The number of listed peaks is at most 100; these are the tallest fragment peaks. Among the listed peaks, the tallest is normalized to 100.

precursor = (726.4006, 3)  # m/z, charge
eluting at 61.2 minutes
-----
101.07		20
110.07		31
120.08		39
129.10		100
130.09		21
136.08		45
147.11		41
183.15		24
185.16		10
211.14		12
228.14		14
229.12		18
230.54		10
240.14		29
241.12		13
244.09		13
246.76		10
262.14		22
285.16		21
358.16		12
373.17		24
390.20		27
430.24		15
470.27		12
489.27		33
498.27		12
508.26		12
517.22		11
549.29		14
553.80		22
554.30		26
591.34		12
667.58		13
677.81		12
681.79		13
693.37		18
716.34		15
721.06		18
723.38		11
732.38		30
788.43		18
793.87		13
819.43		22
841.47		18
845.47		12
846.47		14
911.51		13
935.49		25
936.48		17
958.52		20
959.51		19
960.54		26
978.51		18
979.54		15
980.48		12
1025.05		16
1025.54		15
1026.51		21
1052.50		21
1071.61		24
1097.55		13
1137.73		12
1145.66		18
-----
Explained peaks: 147.11 is y1, 262.14 is y2, 390.20 is y3, 489.27 is y4, 958.52 is y8, 1071.61 is y9, 846.47 is y14²⁺, 960.54 is y16²⁺, 1025.05 is y17²⁺, 841.47 is b7, 553.80 is b9²⁺, 788.43 is b13²⁺, 129.10 is y1-H2O, 130.09 is y1-NH3, 373.17 is y3-NH3, 591.34 is y10-H2O²⁺, 240.14 is b2-H2O, 241.12 is b2-NH3, 723.38 is b12-NH3²⁺, 358.16 is int(EVE), 470.27 is int(LNEL), 101.07 is imm Q, 110.07 is imm H
Putative peptide: KEVEILEHQLNELIVQDK (confidence 99%)
Theoretical neutral mass: 2176.1739 Da
Precursor mass error: +2.8 ppm
Share of listed intensity explained: 45%
Protein match: Inner membrane assembly complex subunit 17 (INA17, Q02888)
Neutral mass: 2176.180 Da
Order not fixed by the main ion series: V3-E4, I5-E7, H8-Q9, N11-L13

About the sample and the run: The sample was obtained from Saccharomyces cerevisiae. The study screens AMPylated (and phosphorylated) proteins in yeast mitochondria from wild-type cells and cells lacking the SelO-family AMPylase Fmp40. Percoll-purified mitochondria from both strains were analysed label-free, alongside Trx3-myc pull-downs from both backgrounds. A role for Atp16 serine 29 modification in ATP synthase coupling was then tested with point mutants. Sample conditions: material: mitochondria; genotype: wild type; method: Orbitrap Exploris 480, DDA positive mode. Digestion enzyme: trypsin. Fragmented by HCD.